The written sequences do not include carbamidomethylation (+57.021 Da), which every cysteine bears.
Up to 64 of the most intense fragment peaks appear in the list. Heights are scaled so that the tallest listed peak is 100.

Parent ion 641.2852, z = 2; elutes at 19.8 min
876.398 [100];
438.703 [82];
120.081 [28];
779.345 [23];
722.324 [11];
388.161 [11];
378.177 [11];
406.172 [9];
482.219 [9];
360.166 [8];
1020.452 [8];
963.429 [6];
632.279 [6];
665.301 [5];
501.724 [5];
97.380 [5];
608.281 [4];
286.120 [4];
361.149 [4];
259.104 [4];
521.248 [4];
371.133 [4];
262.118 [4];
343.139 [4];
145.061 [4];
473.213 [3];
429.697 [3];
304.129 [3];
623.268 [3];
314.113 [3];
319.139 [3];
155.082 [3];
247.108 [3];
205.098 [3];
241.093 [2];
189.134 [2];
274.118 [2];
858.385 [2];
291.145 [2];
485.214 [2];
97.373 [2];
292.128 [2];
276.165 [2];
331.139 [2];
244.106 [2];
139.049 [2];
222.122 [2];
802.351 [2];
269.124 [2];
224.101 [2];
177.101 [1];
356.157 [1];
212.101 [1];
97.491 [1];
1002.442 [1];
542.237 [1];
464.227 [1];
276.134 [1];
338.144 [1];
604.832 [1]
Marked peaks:
m/z 876.398: y10
m/z 438.703: y10²⁺
m/z 120.081: imm. F
m/z 779.345: y9
m/z 722.324: y8
m/z 388.161: b5-H2O
m/z 378.177: a5
m/z 406.172: b5
m/z 482.219: y11²⁺
m/z 1020.452: y12
m/z 963.429: y11
m/z 632.279: precursor-H2O²⁺
m/z 665.301: y7
m/z 501.724: y12-H2O²⁺
m/z 608.281: y6
m/z 259.104: internal-GGGS
m/z 521.248: y5
m/z 262.118: b3
m/z 145.061: internal-GS
m/z 473.213: y11-H2O²⁺
m/z 429.697: y10-H2O²⁺
m/z 319.139: b4
m/z 155.082: internal-PG
m/z 205.098: internal-GF
m/z 189.134: y1
m/z 274.118: internal-FGS-H2O
m/z 858.385: y10-H2O
m/z 291.145: a4
m/z 485.214: b6-H2O
m/z 292.128: internal-FGS
m/z 276.165: y2
m/z 244.106: b3-H2O
m/z 269.124: internal-PGGG
m/z 177.101: internal-GF-CO
m/z 356.157: internal-PGGGS
m/z 212.101: internal-PGG
m/z 1002.442: y12-H2O
m/z 542.237: b7-H2O
m/z 464.227: y4
Plausible peptides: {"GGFGSPGGGSGGMSR[Methyl]": "99%"}
PTMs: methylation on R15 | Precursor error: -0.7 ppm | Explained intensity: 86% | Backbone bonds with an ion: 11 of 14 | Source protein: Transcription elongation factor SPT5 (SUPT5H, O00267)

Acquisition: The sample was prepared from Homo sapiens. The enzyme used for digestion was trypsin. These are HCD spectra.